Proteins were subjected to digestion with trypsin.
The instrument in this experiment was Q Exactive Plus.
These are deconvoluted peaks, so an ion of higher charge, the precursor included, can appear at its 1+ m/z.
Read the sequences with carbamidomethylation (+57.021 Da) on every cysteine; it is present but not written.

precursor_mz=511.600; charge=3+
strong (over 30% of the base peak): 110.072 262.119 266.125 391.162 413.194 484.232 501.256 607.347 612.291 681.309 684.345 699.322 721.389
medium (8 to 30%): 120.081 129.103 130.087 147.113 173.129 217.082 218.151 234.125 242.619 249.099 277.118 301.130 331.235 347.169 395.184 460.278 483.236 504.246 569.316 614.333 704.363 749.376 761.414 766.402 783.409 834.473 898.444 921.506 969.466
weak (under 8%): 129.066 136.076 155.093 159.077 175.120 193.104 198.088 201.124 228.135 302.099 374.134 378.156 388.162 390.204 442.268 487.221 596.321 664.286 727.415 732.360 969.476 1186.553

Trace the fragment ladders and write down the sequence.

The precursor, m/z 511.600 with charge state 3+, has neutral mass 1531.778 Da.

In the y series, reading runs from the C-terminus and begins at water plus a proton (19.018):
y1 147.113: +128.095 = K
y2 218.151: +71.038 = A
y3 331.235: +113.084 = L/I
y4 460.278: +129.043 = E
y5 607.347: +147.069 = F
y6 721.389: +114.042 = N
y7 834.473: +113.084 = L/I
y8 921.506: +87.033 = S
Gap from the last y ion to MH+: 611.28 = a gap, not read here

b series (read from the N-terminus; start 1.007, a proton):
b2 266.125: +265.118 = a gap (could be H + Q, in either order)
b3 413.194: +147.069 = F
b4 484.232: +71.038 = A
b5 612.291: +128.059 = Q
b6 699.322: +87.031 = S

Partial sequence: <gap 265.118>FAQSLNFELAK. Mass does not tell L from I, so L stands for either.

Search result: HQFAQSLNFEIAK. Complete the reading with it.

The gap of 265.118 is HQ, calculated 265.117.
Total: 1531.778 Da calculated, 1531.778 Da from the precursor.

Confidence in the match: very strong
Ion assignments: {"110.07": "Imm-H", "120.08": "Imm-F", "129.10": "y1-H2O", "130.09": "y1-NH3", "147.11": "y1", "201.12": "y2-NH3", "218.15": "y2", "228.14": "int(LN)", "234.13": "int(NF-CO)", "242.62": "b4^2", "249.10": "b2-NH3", "262.12": "int(NF)", "266.13": "b2", "277.12": "int(FE)", "331.24": "y3", "347.17": "int(QFA)", "390.20": "int(FEI)", "391.16": "int(NFE)", "395.18": "b3-H2O", "413.19": "b3", "442.27": "y4-H2O", "460.28": "y4", "484.23": "b4", "504.25": "int(LNFE)", "607.35": "y5", "612.29": "b5", "681.31": "b6-H2O", "699.32": "b6", "704.36": "y6-NH3", "721.39": "y6", "834.47": "y7", "921.51": "y8"}